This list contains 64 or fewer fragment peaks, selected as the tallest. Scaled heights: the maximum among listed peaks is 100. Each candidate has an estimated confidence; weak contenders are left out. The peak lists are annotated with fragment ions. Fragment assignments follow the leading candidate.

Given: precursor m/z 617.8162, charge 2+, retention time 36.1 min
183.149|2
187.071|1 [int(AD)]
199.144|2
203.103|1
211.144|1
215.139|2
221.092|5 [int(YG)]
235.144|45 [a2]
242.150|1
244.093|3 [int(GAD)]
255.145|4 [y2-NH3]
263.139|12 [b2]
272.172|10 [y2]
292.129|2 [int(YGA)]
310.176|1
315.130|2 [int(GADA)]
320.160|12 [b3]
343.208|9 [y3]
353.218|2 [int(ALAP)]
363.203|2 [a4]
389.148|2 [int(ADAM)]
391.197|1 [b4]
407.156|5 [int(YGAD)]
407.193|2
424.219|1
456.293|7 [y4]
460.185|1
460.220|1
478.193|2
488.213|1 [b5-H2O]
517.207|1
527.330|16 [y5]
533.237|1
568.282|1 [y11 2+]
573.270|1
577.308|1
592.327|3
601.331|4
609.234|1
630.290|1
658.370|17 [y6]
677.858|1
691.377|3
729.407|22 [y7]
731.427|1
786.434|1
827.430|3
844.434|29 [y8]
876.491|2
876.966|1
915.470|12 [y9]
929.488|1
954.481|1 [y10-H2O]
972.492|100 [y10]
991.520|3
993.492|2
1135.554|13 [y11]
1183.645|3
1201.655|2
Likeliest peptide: VYGADAMALAPR
Estimated probability: 0.99
Elemental formula: C54H87N15O16S
Calculated monoisotopic mass: 1233.6176 Da
Error: +0.2 ppm
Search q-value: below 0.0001
From protein: Heat shock protein 70-like protein (CTHT_0015230, G0S1X9)
Position in protein: 83-94
Taxon: Chaetomium thermophilum
Measured neutral mass: 1233.618 Da

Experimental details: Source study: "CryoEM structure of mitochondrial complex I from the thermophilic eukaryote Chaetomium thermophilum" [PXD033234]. The sample analysed here came from Thermochaetoides thermophila. The sample: material: purified mitochondrial complex I. Digestion: trypsin. These are HCD spectra acquired on Orbitrap Fusion Lumos.